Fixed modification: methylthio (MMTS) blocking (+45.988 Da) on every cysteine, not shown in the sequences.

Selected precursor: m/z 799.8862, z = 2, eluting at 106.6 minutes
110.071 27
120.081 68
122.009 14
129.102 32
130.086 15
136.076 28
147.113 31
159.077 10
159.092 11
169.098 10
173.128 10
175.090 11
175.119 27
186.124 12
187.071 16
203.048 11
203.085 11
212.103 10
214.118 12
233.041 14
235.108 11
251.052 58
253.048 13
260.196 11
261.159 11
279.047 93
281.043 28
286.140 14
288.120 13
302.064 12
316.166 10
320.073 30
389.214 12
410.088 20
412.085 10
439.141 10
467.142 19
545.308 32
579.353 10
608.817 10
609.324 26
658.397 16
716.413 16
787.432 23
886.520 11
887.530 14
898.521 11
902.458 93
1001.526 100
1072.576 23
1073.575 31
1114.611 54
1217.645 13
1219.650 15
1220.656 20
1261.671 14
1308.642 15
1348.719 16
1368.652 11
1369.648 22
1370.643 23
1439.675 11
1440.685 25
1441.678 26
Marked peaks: 175.12: y1 +R; 389.21: y3 +VD; 545.31: y5 +GV; 787.43: y7 +EL; 902.46: y8 +D; 1001.53: y9 +V; 1114.61: y10 +L; 1261.67: y11 +F; 1348.72: y12 +S; 251.05: b2 +CT; 233.04: b2-H2O; 320.07: b3-H2O; 467.14: b4-H2O; 122.01: a1; 235.11: internal-SF; 261.16: internal-FL; 120.08: immonium F
Shortlist:
- CTSFLVDELGVVDR: firm
Molecular formula: C68H111N17O23S2
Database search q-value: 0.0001
Protein: Mitofusin-2 (Mfn2, Q8R500)
Position in protein: 281-294
Taxon: Rattus norvegicus

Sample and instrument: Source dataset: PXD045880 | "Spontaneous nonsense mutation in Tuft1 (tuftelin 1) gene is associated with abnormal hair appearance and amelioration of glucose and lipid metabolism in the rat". organism=Rattus norvegicus. Experimental condition: strain: BXH6 recombinant inbred; material: liver; genotype: wild type. The digestion used trypsin. MS2 spectra: HCD, acquired on Orbitrap Exploris 480.